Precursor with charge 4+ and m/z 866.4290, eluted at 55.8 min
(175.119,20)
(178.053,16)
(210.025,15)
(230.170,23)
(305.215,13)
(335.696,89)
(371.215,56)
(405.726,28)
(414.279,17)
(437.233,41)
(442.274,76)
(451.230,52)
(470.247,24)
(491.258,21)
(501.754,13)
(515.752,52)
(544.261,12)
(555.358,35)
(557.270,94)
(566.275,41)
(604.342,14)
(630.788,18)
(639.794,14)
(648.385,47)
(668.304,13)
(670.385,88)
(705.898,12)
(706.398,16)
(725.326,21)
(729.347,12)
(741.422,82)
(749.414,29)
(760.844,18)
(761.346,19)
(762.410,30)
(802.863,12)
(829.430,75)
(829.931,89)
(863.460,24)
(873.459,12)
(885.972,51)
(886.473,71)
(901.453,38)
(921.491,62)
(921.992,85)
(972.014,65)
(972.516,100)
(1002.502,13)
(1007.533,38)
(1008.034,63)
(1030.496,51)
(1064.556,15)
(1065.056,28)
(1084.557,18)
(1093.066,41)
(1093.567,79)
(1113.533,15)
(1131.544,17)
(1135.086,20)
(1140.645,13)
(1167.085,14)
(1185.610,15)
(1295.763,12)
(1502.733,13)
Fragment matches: {"y1": 175.119, "y4": 491.258, "y5": 604.342, "y7": 762.410, "y8": 863.460, "y9": 1295.763, "y9++": 648.385, "y10++": 705.898, "y11++": 749.414, "y12++": 829.430, "y13++": 885.972, "y14++": 921.491, "y15++": 972.014, "y16++": 1007.533, "y17++": 1064.556, "y18++": 1093.066, "b1": 442.274, "b2": 555.358, "b3": 670.385, "b3++": 335.696, "b4": 741.422, "b4++": 371.215, "b5": 901.453, "b5++": 451.230, "b6": 1030.496, "b6++": 515.752, "b7": 1131.544, "b7++": 566.275, "b8++": 639.794, "b9++": 668.304, "b10++": 725.326, "b11++": 760.844, "y18-NH3++": 1084.557, "b7-H2O": 1113.533, "b7-H2O++": 557.270, "b8-H2O++": 630.788, "a1": 414.279, "a5": 873.459, "a6": 1002.502, "whole tag": 305.215, "y10++ M+1": 706.398, "b11++ M+1": 761.346, "y12++ M+1": 829.931, "y13++ M+1": 886.473, "y14++ M+1": 921.992, "y15++ M+1": 972.516, "y16++ M+1": 1008.034, "y17++ M+1": 1065.056, "y18++ M+1": 1093.567}
First choice: (tmtpro)-HLDAC(cam)ETM(ox)GNATAIC(cam)SDK(tmtpro)TGTLTTNR - 0.99
Mods: a TMTpro tag on the N-terminus, carbamidomethylation on C5, oxidation on M8, carbamidomethylation on C15 and a TMTpro tag on K18 | Formula: C128[13C]14H238N38[15N]4O51S3 | Calculated mass: 3461.6834 Da | Share of listed intensity explained: 88% | Bond coverage: 22 of 25 | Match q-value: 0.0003

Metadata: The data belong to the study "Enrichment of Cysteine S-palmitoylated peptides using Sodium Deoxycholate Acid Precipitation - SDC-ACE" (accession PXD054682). Species in the dataset: Acyrthosiphon pisum and Mus musculus. Protein digestion was performed with trypsin. The technique used to fragment the peptides was HCD.